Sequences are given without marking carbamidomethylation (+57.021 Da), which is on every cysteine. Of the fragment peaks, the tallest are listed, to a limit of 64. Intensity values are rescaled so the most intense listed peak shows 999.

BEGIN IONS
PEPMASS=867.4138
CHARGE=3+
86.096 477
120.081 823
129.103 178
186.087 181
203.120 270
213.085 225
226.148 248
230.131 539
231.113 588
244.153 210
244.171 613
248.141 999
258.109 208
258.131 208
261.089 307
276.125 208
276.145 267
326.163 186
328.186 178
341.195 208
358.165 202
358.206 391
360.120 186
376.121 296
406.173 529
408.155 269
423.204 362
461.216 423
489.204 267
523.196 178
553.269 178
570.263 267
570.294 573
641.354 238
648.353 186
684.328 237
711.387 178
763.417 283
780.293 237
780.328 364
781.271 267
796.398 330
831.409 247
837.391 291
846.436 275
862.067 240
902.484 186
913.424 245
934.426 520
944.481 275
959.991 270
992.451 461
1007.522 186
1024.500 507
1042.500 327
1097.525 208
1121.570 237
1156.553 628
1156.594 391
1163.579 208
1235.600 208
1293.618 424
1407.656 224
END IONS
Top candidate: (pyro)-QFFM(ox)EDIVLANHPDIFNPDNPK (0.90)
PTMs: cyclisation to pyroglutamate on the N-terminus and oxidation on M4
Chemical formula: C119H170N28O36S
Calculated mass: 2599.2053 Da
Share of listed intensity explained: 39%
Bond coverage: 13 of 21
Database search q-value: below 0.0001
Protein match: Double-strand break repair protein MRE11 (MRE11, P49959)
Residues: 306-327
Order not shown by the fragments: Q1-F3, I7-V8, L9-A10, P13-D14, P18-D19, N20-K22
Marked peaks:
- imm(L/I), 86.096
- imm(F), 120.081
- y_1-H2O, 129.103
- a_2, 231.113
- DIV internal, 328.186
- y_3, 358.206
- b_3, 406.173
- y_5-NH3, 553.269
- y_10-NH3++, 570.263
- y_5, 570.294
- y_6, 684.328
- y_14++, 796.398
- y_7, 831.409
- y_16++, 902.484
- y_8, 944.481
- y_17++, 959.991
- y_18++, 1024.500
- y_9-NH3, 1042.500
- y_10, 1156.553
- y_11, 1293.618
- y_12, 1407.656

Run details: Sample source (organism): Homo sapiens. Tryptic peptides from 4 µg cell lysate, injected onto 2 m monolithic silica C18 capillary column (100 µm i.d.), 8 h gradient at 500 nL/min, TripleTOF 5600. Enzyme used for proteolysis: trypsin. The instrument used was TripleTOF 5600.